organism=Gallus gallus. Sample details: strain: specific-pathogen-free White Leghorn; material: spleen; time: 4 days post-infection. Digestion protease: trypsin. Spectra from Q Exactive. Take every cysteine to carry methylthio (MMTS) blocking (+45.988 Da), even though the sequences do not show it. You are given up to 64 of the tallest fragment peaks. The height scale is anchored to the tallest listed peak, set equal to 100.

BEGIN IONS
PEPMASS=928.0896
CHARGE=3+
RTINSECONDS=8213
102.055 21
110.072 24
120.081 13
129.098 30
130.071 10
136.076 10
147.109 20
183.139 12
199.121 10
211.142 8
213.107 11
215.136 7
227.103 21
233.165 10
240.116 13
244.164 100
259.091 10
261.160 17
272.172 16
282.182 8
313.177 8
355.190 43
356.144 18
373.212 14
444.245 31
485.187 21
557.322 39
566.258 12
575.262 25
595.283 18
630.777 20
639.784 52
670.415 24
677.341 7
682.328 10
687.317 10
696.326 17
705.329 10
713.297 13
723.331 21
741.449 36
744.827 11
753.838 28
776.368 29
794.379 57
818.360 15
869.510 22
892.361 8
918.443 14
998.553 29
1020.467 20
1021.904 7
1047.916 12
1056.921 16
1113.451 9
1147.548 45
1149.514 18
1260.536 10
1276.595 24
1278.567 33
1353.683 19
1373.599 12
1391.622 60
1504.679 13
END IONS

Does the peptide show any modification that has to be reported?
No, nothing to report.

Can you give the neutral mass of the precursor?
2781.247 Da. Working: subtract the proton mass 1.00728 from the m/z, then multiply by 3.

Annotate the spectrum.
y2 (244.164); parent++ (1391.622); b8 (794.379); b12++ (639.784); y10 (1147.548); y5 (557.322); y7 (741.449); b12 (1278.567); y4 (444.245); y9 (998.553); b8-H2O (776.368); b14++ (753.838); b11++ (575.262); immonium H (110.072); y6 (670.415); y11 (1276.595); y8 (869.510); internal-PE (227.103); internal-PEEE (485.187); a1 (102.055); b12-H2O++ (630.777); b10 (1020.467); internal-PEE (356.144); b11 (1149.514); b5 (595.283); b13++ (696.326); b19++ (1056.921); b15++ (818.360); y3 (373.212); internal-PEEELD (713.297); b11-H2O++ (566.258); b19-H2O++ (1047.916); y12-H2O (1373.599); b14-H2O++ (744.827); b12-H2O (1260.536); b13-H2O++ (687.317); b7-H2O (705.329); internal-EE (259.091)

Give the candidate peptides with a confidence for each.
EKEAHGAAPEEELDECEQALLAEPK - 99%

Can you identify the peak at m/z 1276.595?
The peak at m/z 1276.595 is the ion y11, which here means the last 11 residues (ECEQALLAEPK), charge 1+.

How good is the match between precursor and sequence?
The m/z should be 928.0897 in theory, so the error is -0.1 ppm.

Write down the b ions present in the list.
b5, b8, b10, b11, b12, b13, b14, b15 and b19.